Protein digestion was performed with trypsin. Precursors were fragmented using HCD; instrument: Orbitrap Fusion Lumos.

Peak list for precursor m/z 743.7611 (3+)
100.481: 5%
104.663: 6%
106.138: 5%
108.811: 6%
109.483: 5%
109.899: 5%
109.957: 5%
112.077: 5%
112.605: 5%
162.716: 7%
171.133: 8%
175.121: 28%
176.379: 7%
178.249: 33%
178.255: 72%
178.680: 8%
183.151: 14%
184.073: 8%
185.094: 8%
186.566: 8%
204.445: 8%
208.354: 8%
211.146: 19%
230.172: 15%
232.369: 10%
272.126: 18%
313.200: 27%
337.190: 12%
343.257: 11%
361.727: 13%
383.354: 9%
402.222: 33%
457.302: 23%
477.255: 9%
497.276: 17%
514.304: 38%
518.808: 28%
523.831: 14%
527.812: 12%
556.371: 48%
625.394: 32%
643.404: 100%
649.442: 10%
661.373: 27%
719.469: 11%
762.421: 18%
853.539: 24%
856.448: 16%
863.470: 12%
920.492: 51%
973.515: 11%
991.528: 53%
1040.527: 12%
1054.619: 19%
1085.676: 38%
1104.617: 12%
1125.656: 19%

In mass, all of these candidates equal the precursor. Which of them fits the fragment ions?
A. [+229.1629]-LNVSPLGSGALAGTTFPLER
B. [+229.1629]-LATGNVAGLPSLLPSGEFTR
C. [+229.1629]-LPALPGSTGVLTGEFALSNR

The answer is A. Series b and y, matched ions: 15 for A, 2 for B and 2 for C.

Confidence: very strong, 99%
Peak identities:
| m/z | ion |
|---|---|
| 175.121 | y1 |
| 183.151 | int PL-28 |
| 185.094 | int SP |
| 211.146 | int PL |
| 230.172 | whole tag |
| 343.257 | b1 |
| 457.302 | b2 |
| 497.276 | y4-17 |
| 514.304 | y4 |
| 556.371 | b3 |
| 625.394 | b4-18 |
| 643.404 | b4 |
| 661.373 | y5 |
| 762.421 | y6 |
| 853.539 | b6 |
| 863.470 | y7 |
| 920.492 | y8 |
| 973.515 | y9-18 |
| 991.528 | y9 |
| 1054.619 | b9 |
| 1104.617 | y10 |
| 1125.656 | b10 |